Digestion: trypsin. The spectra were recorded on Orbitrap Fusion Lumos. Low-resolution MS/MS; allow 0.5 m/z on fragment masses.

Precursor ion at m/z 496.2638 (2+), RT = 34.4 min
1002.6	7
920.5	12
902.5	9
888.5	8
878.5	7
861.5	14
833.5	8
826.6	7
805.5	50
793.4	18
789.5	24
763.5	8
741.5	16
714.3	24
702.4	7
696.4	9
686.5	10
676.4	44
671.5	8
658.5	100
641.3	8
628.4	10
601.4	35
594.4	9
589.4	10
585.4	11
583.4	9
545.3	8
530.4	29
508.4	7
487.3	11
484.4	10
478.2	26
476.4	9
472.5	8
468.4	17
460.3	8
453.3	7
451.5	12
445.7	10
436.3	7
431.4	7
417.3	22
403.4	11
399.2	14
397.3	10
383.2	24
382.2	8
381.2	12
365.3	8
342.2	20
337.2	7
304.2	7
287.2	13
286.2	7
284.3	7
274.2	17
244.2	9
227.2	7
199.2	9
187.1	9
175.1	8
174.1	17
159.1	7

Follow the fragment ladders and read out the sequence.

For the precursor at m/z 496.2638 in charge state 2+, the neutral mass is 990.513 Da.

Take water plus a proton (19.018) as the start and read the y series from the C-terminus:
y2 304.2: +285.2 = a gap, perhaps E + R, or V + W
y3 417.3: +113.1 = L/I
y4 530.4: +113.1 = L/I
y5 601.4: +71.0 = A
y6 658.5: +57.1 = G
y7 805.5: +147.0 = F
y8 920.5: +115.0 = D
Gap from the last y ion to MH+: 71.0 = A

Reading, N- to C-terminus: ADFGALL{285.2} (unresolved stretches are given as masses). Read L as L or I.

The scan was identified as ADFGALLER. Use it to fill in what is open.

The gap of 285.2 is ER, calculated 285.144.
Total: 990.513 Da calculated, 990.513 Da from the precursor.

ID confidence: 99%
What each peak is:
- 658.5: y6+
- 805.5: y7+
- 601.4: y5+
- 530.4: y4+
- 789.5: a8+
- 417.3: y3+
- 399.2: y3-H2O+
- 287.2: y2-NH3+
- 920.5: y8+
- 403.4: y7++
- 487.3: prec-H2O++
- 583.4: y5-H2O+
- 902.5: y8-H2O+
- 187.1: b2+
- 641.3: y6-NH3+
- 286.2: y2-H2O+
- 159.1: a2+
- 304.2: y2+